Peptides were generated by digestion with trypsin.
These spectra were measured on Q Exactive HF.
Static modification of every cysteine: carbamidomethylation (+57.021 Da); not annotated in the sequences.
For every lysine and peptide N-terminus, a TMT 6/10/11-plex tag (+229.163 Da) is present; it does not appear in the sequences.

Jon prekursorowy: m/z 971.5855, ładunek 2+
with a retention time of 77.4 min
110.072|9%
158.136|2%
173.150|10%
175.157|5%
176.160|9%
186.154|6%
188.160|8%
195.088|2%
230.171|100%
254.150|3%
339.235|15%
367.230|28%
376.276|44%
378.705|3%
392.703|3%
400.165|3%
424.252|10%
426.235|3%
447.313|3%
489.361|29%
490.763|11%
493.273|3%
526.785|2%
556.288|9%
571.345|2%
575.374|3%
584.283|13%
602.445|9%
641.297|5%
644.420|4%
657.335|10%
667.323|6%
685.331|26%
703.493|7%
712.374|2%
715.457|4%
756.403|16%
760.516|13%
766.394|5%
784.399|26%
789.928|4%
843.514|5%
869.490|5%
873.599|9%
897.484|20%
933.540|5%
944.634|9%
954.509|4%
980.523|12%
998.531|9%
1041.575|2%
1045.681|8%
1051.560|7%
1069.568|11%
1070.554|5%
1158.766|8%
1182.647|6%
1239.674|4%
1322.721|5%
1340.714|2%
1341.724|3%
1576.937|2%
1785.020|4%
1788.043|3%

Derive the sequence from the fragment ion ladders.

Charge 2+ and m/z 971.5855 put the neutral mass of the precursor at 1941.156 Da.

Series: y; read from: C-terminus; start: water plus a proton (19.018):
y1 376.276: +357.258 = K(+229.16)
y2 489.361: +113.085 = L/I
y3 602.445: +113.084 = L/I
y4 703.493: +101.048 = T
y5 760.516: +57.023 = G
y6 873.599: +113.083 = L/I
y7 944.634: +71.035 = A
y8 1045.681: +101.047 = T
y9 1158.766: +113.085 = L/I
How far from the last y ion to MH+? 783.40 = an open gap

Here is the b series, read from the N-terminus and starting from a proton (1.007):
b1 367.230: +366.223 = H with the terminal +229.16
b2 424.252: +57.022 = G
b3 584.283: +160.031 = C(+57.02)
b4 685.331: +101.048 = T
b5 784.399: +99.068 = V
b6 897.484: +113.085 = L/I
b7 998.531: +101.047 = T
b8 1069.568: +71.037 = A
b9 1182.647: +113.079 = L/I
b10 1239.674: +57.027 = G
b11 1340.714: +101.040 = T
Delta mass, final b ion to full peptide (MH+ minus water): 583.44 = an open gap

The peptide assignment is HGCTVLTALGTILK, for which the calculated mass is 1941.149 Da. Note that the steps do not separate L from I.

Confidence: very strong
Fragment ions: y1 (376.276), y2 (489.361), y3 (602.445), y4 (703.493), y5 (760.516), y6 (873.599), y7 (944.634), y8 (1045.681), y9 (1158.766), b1 (367.230), b2 (424.252), b3 (584.283), b4 (685.331), b5 (784.399), b6 (897.484), b7 (998.531), b8 (1069.568), b9 (1182.647), b10 (1239.674), b11 (1340.714), b4-H2O (667.323), b5-H2O (766.394), b7-H2O (980.523), b7-H2O++ (490.763), b8-H2O (1051.560), b11-H2O (1322.721), a1 (339.235), a3 (556.288), a4 (657.335), a5 (756.403), a6 (869.490), a8 (1041.575), Imm-H (110.072), cleaved tag (230.171), b11 13C (1341.724)